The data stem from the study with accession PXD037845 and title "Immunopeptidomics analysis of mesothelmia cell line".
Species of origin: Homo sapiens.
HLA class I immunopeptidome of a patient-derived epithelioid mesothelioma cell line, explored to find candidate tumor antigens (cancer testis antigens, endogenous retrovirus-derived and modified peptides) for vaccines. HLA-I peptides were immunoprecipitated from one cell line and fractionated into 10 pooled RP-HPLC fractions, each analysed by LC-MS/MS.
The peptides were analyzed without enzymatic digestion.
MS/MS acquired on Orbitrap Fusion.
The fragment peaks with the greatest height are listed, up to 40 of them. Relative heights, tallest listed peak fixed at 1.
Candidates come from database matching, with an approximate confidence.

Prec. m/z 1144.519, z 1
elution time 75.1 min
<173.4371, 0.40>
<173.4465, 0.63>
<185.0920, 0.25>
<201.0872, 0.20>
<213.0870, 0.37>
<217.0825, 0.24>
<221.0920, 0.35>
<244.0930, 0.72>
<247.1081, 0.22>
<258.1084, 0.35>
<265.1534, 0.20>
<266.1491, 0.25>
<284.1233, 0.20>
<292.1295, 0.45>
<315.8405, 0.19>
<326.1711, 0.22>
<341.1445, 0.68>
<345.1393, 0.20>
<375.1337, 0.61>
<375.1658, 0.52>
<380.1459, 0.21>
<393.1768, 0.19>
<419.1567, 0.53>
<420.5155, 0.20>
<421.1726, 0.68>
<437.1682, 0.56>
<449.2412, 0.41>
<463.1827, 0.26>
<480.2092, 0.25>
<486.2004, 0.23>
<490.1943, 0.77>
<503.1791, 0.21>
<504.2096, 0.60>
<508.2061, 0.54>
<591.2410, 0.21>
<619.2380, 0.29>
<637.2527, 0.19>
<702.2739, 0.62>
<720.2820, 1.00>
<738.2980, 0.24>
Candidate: SEYGAETIAGF (firm, 99%)
Molecular formula: C51H73N11O19; Bonds covered: 6 of 10; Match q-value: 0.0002; Order not fixed by the main ion series: S1-E2, I8-F11
Assigned peaks: 217.0825 is b2+; 258.1084 is GAE internal; 292.1295 is YGA internal; 380.1459 is b3+; 421.1726 is EYGA internal; 437.1682 is b4+; 480.2092 is a5+; 490.1943 is b5-H2O+; 508.2061 is b5+; 619.2380 is b6-H2O+; 637.2527 is b6+; 720.2820 is b7-H2O+; 738.2980 is b7+